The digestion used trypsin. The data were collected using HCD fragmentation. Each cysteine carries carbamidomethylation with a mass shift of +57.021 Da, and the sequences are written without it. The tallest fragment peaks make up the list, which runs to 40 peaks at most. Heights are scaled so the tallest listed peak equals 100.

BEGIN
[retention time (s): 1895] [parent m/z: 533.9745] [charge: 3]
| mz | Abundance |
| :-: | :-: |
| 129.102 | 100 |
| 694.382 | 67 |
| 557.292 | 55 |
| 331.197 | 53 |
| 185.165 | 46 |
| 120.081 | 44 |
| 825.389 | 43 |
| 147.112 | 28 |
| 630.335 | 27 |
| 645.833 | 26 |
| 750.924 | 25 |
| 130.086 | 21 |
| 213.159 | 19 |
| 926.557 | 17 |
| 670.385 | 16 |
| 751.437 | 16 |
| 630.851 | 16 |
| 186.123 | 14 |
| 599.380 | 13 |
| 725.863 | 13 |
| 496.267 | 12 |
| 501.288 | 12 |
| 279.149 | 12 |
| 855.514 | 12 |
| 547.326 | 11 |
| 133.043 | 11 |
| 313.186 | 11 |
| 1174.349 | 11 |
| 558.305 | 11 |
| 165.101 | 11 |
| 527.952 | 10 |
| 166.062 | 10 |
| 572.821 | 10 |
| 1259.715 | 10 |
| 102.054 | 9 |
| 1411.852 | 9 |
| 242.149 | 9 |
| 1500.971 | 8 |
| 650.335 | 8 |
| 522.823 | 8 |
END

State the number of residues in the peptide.
Number of residues: 15.

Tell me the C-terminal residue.
K = lysine.

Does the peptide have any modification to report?
No, none.

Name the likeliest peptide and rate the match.
VLKDAFAGKLPEPSK
Estimated confidence: 0.99
Close rivals: n/a

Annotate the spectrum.
102.054 = imm(E) | 120.081 = imm(F) | 129.102 = y1-H2O | 130.086 = y1-NH3 | 147.112 = y1 | 185.165 = a2 | 186.123 = internal-GK | 213.159 = b2 | 279.149 = y5^2 | 313.186 = y3-H2O | 331.197 = y3 | 557.292 = y5 | 572.821 = y11^2 | 630.335 = y12^2 | 694.382 = y13^2 | 750.924 = y14^2

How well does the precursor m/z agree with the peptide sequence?
Calculated m/z: 533.9750; error: -1.0 ppm.

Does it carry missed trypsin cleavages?
Missed cleavage count: 2; located after K3 and K9.

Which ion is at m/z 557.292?
m/z 557.292 = y5; the last 5 residues (PEPSK), charge 1+.

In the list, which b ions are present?
b2.